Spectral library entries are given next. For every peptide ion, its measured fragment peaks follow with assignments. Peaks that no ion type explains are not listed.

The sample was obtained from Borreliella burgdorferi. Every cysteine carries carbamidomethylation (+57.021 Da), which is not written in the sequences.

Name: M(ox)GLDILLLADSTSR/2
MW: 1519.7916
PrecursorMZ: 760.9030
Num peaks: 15
175.119 613 y1
205.064 247 b2
286.141 130 GLD internal
318.149 463 b3
369.177 208 b4-CH4SO
433.175 380 b4
450.231 437 y4
482.263 161 b5-CH4SO
636.297 266 y6
749.381 443 y7
862.465 848 y8
975.547 999 y9
1088.636 147 y10
1089.636 163 y10 iso1
1203.660 673 y11
Chance of being right: 99%

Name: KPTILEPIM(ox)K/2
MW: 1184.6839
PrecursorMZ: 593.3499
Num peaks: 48
86.096 328 immonium L/I
101.107 83 a1
102.055 74 immonium E
129.102 999 y1-H2O
130.086 189 y1-NH3
147.113 316 y1
171.113 103 PT-CO internal
181.097 76 PT-H2O internal
187.144 120 TI-CO internal
199.108 195 PT internal
209.128 147 b2-NH3
215.139 91 TI internal
226.155 416 b2
230.150 277 y2-CH4SO
276.138 77 y2-H2O
294.149 403 y2
294.182 160 PTI-H2O internal
312.192 199 PTI internal
358.180 119 PIM(ox) internal
390.237 55 b7^2
425.277 72 PTIL internal
440.288 615 b4
486.275 56 y4-H2O
497.304 132 y9-CH4SO^2
504.286 692 y4
529.303 92 y9^2
553.372 97 b5
554.319 170 PTILE internal
561.351 304 precursor-CH4SO^2
569.330 97 y5-CH4SO
584.346 86 precursor-H2O^2
615.318 104 y5-H2O
633.329 100 y5
664.404 64 b6-H2O
665.390 73 b6-NH3
682.415 680 b6
746.414 213 y6
779.467 123 b7
795.500 206 y7-CH4SO
859.497 118 y7
864.558 104 a8
892.553 360 b8
896.548 325 y8-CH4SO
960.545 241 y8
975.590 108 b9-CH4SO
993.600 482 y9-CH4SO
1039.585 59 b9
1057.598 282 y9
Chance of being right: 99%

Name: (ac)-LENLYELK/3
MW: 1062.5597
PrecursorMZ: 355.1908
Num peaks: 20
84.045 92 immonium E-H2O
84.081 313 immonium K-NH3
86.097 556 immonium L/I
87.055 135 immonium N
102.055 189 immonium E
129.103 412 y1-H2O
130.087 427 y1-NH3
136.076 999 immonium Y
147.113 575 y1
242.187 48 y2-H2O
249.160 56 LY-CO internal
260.197 409 y2
265.119 56 YE-CO internal
277.155 66 LY internal
293.114 145 YE internal
371.230 407 y3-H2O
389.241 107 y3
406.198 111 LYE internal
552.304 208 y4
665.388 128 y5
Chance of being right: 90%

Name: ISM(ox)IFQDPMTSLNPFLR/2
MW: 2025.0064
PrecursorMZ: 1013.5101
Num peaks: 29
120.081 117 immonium F
175.119 72 y1
201.123 29 b2
233.132 62 M(ox)I-CO internal
235.075 120 SM(ox) internal
244.092 25 QD internal
261.127 47 M(ox)I internal
261.160 40 IF internal
276.135 41 FQ internal
330.148 133 b3-H2O
348.159 199 b3
391.162 40 FQD internal
433.247 29 a4
461.244 76 b4
495.227 38 SM(ox)IF internal
532.324 113 y4
629.342 25 y5-NH3
644.305 24 PMTSLN internal
646.370 48 y5
759.452 31 y6
846.486 97 y7
947.537 63 y8
1158.599 44 y10-NH3
1175.625 999 y10
1290.652 198 y11
1401.679 73 y12-NH3
1418.709 147 y12
1565.777 266 y13
1678.859 62 y14
Chance of being right: 99%